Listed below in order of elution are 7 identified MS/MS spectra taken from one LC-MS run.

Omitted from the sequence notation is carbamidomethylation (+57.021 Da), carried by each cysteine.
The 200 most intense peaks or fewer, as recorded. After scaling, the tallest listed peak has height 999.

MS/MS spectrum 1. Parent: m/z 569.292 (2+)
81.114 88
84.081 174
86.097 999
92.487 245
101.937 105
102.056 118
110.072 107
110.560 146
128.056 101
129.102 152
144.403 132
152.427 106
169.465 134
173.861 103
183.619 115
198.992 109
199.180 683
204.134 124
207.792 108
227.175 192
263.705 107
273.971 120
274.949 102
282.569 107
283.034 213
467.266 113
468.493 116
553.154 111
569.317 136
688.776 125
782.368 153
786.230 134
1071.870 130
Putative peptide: LIEAAGDTYGK (confidence 90%)
Ions assigned:
84.081 → immonium K-NH3
86.097 → immonium L/I
102.056 → immonium E
129.102 → y1-H2O
199.180 → a2
204.134 → y2
227.175 → b2
782.368 → y8

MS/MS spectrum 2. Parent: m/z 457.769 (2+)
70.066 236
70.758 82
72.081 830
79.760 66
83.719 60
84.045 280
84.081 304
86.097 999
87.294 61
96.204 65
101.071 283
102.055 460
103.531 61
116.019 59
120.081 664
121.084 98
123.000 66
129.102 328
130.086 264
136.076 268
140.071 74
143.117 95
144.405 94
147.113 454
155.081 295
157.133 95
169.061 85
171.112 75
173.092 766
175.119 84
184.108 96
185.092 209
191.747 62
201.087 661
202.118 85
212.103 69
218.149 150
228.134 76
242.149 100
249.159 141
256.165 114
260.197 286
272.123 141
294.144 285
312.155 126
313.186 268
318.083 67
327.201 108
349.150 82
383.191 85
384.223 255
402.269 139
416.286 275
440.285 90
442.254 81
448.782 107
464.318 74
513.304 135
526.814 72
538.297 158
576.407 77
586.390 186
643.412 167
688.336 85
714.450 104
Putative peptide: AEALQALAK (confidence 99%)
Ions assigned:
84.045 → immonium E-H2O
84.081 → immonium K-NH3
86.097 → immonium L/I
101.071 → immonium Q
102.055 → immonium E
129.102 → y1-H2O
130.086 → y1-NH3
147.113 → y1
173.092 → a2
201.087 → b2
218.149 → y2
256.165 → internal-ALA
272.123 → b3
313.186 → internal-ALQ
384.223 → internal-ALQA
402.269 → y4
513.304 → y5-NH3
643.412 → y6
714.450 → y7

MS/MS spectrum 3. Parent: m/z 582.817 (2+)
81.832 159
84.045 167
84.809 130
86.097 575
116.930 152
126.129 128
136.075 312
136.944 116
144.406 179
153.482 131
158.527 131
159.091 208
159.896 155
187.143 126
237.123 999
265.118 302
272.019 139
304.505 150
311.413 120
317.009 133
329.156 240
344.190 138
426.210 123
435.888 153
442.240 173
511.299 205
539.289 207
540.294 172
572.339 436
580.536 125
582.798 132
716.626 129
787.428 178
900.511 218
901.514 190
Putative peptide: TYITNPASGLK (confidence 90%)
Ions assigned:
86.097 → immonium L/I
136.075 → immonium Y
237.123 → a2
265.118 → b2
442.240 → y9-NH3^2+
572.339 → y6
787.428 → y8
900.511 → y9
901.514 → y9 isotope

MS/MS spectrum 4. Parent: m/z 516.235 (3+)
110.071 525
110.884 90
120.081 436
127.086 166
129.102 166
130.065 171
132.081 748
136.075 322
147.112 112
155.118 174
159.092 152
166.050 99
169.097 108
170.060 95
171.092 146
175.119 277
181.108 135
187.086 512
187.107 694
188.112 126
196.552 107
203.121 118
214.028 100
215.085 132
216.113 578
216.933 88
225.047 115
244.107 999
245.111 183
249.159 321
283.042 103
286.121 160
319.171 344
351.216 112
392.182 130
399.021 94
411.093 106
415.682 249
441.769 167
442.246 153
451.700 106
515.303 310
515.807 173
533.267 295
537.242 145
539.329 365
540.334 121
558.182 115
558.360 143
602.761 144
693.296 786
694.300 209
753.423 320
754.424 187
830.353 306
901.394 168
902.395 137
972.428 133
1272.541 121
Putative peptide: GWVMTAAHCVDSGR (confidence 99%)
Ions assigned:
110.071 → immonium H
159.092 → immonium W
175.119 → y1
216.113 → a2
244.107 → b2
245.111 → b2 isotope
319.171 → y3
415.682 → y7^2+
533.267 → y5
537.242 → y10^2+
602.761 → y11^2+
693.296 → y6
694.300 → y6 isotope
830.353 → y7
901.394 → y8
902.395 → y8 isotope
972.428 → y9

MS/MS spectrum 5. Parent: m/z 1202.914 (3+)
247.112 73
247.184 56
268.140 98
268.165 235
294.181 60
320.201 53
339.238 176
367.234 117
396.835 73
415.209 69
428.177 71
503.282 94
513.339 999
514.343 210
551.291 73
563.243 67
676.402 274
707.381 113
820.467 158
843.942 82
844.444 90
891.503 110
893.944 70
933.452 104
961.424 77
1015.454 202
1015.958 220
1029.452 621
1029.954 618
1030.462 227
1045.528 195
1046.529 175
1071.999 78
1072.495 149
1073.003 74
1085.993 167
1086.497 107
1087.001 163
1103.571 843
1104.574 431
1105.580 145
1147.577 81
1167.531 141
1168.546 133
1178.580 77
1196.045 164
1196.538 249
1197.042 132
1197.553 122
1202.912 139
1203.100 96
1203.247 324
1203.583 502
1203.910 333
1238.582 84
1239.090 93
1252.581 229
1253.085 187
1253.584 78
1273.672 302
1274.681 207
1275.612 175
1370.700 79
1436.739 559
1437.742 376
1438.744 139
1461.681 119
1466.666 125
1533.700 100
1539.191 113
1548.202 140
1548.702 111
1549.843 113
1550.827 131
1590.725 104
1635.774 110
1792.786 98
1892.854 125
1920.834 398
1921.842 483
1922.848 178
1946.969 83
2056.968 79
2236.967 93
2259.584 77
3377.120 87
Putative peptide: (-17.03)-QRFPCFLLTEGEESNEHIYGLPSNEYPGLVK (confidence 90%)
Ions assigned:
268.140 → b2
268.165 → internal-GLP
367.234 → internal-PGLV
415.209 → b3
428.177 → internal-PSNE
513.339 → y5
514.343 → y5 isotope
676.402 → y6
843.942 → y15^2+
844.444 → y15^2+ isotope
1029.452 → b17^2+
1029.954 → b17^2+ isotope
1030.462 → b17^2+ 2nd isotope
1045.528 → b8
1046.529 → b8 isotope
1085.993 → b18^2+
1086.497 → b18^2+ isotope
1087.001 → b18^2+ 2nd isotope
1103.571 → y10
1104.574 → y10 isotope
1105.580 → y10 2nd isotope
1167.531 → b19^2+
1196.045 → b20^2+
1196.538 → b20^2+ isotope
1197.042 → b20^2+ 2nd isotope
1197.553 → b20^2+ 3rd isotope
1202.912 → prec^3+
1203.247 → prec^3+ isotope
1203.583 → prec^3+ 2nd isotope
1203.910 → prec^3+ 3rd isotope
1252.581 → b21^2+
1253.085 → b21^2+ isotope
1253.584 → b21^2+ 2nd isotope
1273.672 → y12
1274.681 → y12 isotope
1275.612 → b10
1436.739 → y13
1437.742 → y13 isotope
1438.744 → y13 2nd isotope
1461.681 → b12
1539.191 → b26-NH3^2+
1590.725 → b13
1892.854 → a16
1920.834 → b16
1921.842 → b16 isotope
1922.848 → b16 2nd isotope

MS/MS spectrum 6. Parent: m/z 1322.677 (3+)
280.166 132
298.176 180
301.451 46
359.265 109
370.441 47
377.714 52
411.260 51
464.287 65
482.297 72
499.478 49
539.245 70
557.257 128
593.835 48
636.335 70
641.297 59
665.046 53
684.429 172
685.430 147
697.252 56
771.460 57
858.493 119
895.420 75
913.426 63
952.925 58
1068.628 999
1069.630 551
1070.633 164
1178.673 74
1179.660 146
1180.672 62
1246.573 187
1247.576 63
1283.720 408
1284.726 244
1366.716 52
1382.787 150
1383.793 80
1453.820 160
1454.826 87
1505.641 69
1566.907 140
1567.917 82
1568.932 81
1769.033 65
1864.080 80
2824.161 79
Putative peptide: DGSPLSPTSAWFGDSPLSEGNPSILAVSQPISSPDILVK (confidence 90%)
Ions assigned:
280.166 → internal-SPL-H2O
298.176 → internal-SPL
359.265 → y3
411.260 → internal-PSIL
482.297 → internal-PSILA
539.245 → b6-H2O
557.257 → b6
684.429 → y6
685.430 → y6 isotope
771.460 → y7
858.493 → y8
895.420 → b10-H2O
913.426 → b10
1068.628 → y10
1069.630 → y10 isotope
1070.633 → y10 2nd isotope
1178.673 → y11-H2O
1179.660 → y11-NH3
1180.672 → y11-NH3 isotope
1246.573 → b12
1247.576 → b12 isotope
1283.720 → y12
1284.726 → y12 isotope
1382.787 → y13
1383.793 → y13 isotope
1453.820 → y14
1454.826 → y14 isotope
1505.641 → b15
1566.907 → y15
1567.917 → y15 isotope
1568.932 → y15 2nd isotope
1864.080 → y18

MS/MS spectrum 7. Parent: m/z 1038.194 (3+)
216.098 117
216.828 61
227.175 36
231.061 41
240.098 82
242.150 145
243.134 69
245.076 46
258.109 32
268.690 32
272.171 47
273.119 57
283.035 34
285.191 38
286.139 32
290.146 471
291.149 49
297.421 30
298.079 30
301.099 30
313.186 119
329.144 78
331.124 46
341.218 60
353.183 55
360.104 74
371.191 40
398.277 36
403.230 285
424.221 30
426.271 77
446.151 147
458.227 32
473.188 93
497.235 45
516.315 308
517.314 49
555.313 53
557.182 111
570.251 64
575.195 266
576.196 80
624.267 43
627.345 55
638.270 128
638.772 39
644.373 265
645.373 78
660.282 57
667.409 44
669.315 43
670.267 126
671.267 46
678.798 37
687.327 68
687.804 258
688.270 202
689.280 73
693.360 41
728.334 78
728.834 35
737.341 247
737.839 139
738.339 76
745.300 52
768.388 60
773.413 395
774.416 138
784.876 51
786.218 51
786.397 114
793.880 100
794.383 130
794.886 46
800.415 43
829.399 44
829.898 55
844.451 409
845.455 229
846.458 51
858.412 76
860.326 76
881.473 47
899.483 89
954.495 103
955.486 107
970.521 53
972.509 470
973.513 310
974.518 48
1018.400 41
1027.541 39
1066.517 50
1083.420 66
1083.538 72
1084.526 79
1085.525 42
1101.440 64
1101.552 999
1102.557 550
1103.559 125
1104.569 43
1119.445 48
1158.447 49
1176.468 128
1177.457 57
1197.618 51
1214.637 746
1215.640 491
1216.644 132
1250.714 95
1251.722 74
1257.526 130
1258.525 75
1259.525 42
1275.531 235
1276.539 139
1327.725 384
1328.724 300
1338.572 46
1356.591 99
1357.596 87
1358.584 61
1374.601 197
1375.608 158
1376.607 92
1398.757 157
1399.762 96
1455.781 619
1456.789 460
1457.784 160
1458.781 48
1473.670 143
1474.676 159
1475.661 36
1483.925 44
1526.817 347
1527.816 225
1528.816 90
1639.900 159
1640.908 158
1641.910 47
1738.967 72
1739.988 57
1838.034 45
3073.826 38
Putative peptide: SQDDEIGDGTTGVVVLAGALLEQAEQLLDR (confidence 99%)
Ions assigned:
216.098 → b2
227.175 → internal-LL
231.061 → internal-DD
240.098 → internal-EQ-H2O
242.150 → internal-QL
243.134 → internal-EI
245.076 → internal-DE
258.109 → internal-EQ
273.119 → y2-NH3
286.139 → internal-IGD
290.146 → y2
291.149 → y2 isotope
313.186 → internal-LAGA
329.144 → internal-EQA
331.124 → b3
341.218 → internal-VLAG
353.183 → internal-LEQ-H2O
360.104 → internal-DDE
371.191 → internal-LEQ
403.230 → y3
446.151 → b4
473.188 → internal-DDEI
516.315 → y4
517.314 → y4 isotope
557.182 → b5-H2O
575.195 → b5
576.196 → b5 isotope
627.345 → y5-NH3
644.373 → y5
645.373 → y5 isotope
670.267 → b6-H2O
671.267 → b6-H2O isotope
745.300 → b7
773.413 → y6
774.416 → y6 isotope
844.451 → y7
845.455 → y7 isotope
846.458 → y7 2nd isotope
860.326 → b8
954.495 → y8-H2O
955.486 → y8-NH3
972.509 → y8
973.513 → y8 isotope
974.518 → y8 2nd isotope
1018.400 → b10
1083.538 → y9-H2O
1084.526 → y9-NH3
1085.525 → y9-NH3 isotope
1101.440 → b11-H2O
1101.552 → y9
1102.557 → y9 isotope
1103.559 → y9 2nd isotope
1104.569 → y9 3rd isotope
1119.445 → b11
1158.447 → b12-H2O
1176.468 → b12
1197.618 → y10-NH3
1214.637 → y10
1215.640 → y10 isotope
1216.644 → y10 2nd isotope
1257.526 → b13-H2O
1258.525 → b13-H2O isotope
1259.525 → b13-H2O 2nd isotope
1275.531 → b13
1276.539 → b13 isotope
1327.725 → y11
1328.724 → y11 isotope
1356.591 → b14-H2O
1357.596 → b14-H2O isotope
1374.601 → b14
1375.608 → b14 isotope
1376.607 → b14 2nd isotope
1398.757 → y12
1399.762 → y12 isotope
1455.781 → y13
1456.789 → y13 isotope
1457.784 → y13 2nd isotope
1458.781 → y13 3rd isotope
1473.670 → b15
1474.676 → b15 isotope
1526.817 → y14
1527.816 → y14 isotope
1528.816 → y14 2nd isotope
1639.900 → y15
1640.908 → y15 isotope
1641.910 → y15 2nd isotope
1738.967 → y16
1838.034 → y17

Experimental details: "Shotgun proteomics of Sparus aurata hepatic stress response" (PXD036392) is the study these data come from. Source species: Sparus aurata. Conditions of this sample: material: liver; trial: net handling; time: 45 days. The proteins were cleaved with trypsin. Note that the instrument was Q Exactive.